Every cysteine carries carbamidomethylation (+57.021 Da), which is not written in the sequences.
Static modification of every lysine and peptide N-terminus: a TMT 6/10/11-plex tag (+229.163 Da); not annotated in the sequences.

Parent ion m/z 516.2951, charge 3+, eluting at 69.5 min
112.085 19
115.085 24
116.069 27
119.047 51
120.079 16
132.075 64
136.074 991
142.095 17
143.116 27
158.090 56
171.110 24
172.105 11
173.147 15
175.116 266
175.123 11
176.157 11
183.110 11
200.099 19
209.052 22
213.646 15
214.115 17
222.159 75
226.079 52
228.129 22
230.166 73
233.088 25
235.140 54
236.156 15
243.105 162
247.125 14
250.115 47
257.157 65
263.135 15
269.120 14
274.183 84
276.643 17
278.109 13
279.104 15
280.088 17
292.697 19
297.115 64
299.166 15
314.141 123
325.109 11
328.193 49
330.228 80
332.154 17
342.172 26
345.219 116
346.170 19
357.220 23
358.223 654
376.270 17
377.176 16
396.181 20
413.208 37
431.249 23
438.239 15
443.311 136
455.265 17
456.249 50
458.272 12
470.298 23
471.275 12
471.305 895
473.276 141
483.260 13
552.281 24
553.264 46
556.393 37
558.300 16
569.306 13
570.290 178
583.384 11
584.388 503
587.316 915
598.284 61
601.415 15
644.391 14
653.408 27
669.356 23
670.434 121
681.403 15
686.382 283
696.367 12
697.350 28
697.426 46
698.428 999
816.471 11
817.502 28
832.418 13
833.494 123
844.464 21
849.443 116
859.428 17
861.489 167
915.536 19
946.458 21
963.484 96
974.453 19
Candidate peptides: {"QILNYVNQAVR": "99%"}
Mods: only the fixed ones
Chemical formula: C66[13C]4H116N19[15N]O19
Calculated mass: 1545.8830 Da
Precursor error: -12.6 ppm
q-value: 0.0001
Source protein: Rho guanine nucleotide exchange factor 12 (Arhgef12, Q8R4H2)
Location: 969-979
Species: Mus musculus
Neutral mass: 1545.863 Da
Order not shown by the fragments: none
Fragment ions: 112.09 [immonium R-NH3], 136.07 [immonium Y], 143.12 [int. AV-CO], 158.09 [y1-NH3], 171.11 [int. AV], 172.11 [int. QA-CO], 175.12 [y1], 200.10 [int. QA], 214.12 [int. VN], 228.13 [int. LN], 230.17 [tag ion], 235.14 [int. YV-CO], 243.11 [int. NQ], 250.12 [int. NY-CO], 257.16 [y2-NH3], 263.14 [int. YV], 274.18 [y2], 278.11 [int. NY], 299.17 [int. QAV], 314.14 [int. NQA], 328.19 [y3-NH3], 330.23 [a1], 342.17 [int. VNQ], 345.22 [y3], 358.22 [b1], 377.18 [int. NYV], 413.21 [int. VNQA], 443.31 [a2], 455.27 [y4-H2O], 456.25 [y4-NH3], 471.31 [b2], 473.28 [y4], 556.39 [a3], 570.29 [y5-NH3], 584.39 [b3], 587.32 [y5], 669.36 [y6-NH3], 670.43 [a4], 681.40 [b4-NH3], 686.38 [y6], 698.43 [b4], 832.42 [y7-NH3], 833.49 [a5], 844.46 [b5-NH3], 849.44 [y7], 861.49 [b5], 946.46 [y8-NH3], 963.48 [y8]

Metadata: Sample: Mus musculus. Sample details: run type: fraction series; material: striatum; mixed conditions: vehicle + L-dopa and sitagliptin + L-dopa; fraction: fraction 01. Peptides were produced with trypsin as the protease. Instrument used: Orbitrap Exploris 240. Fragmentation used: HCD.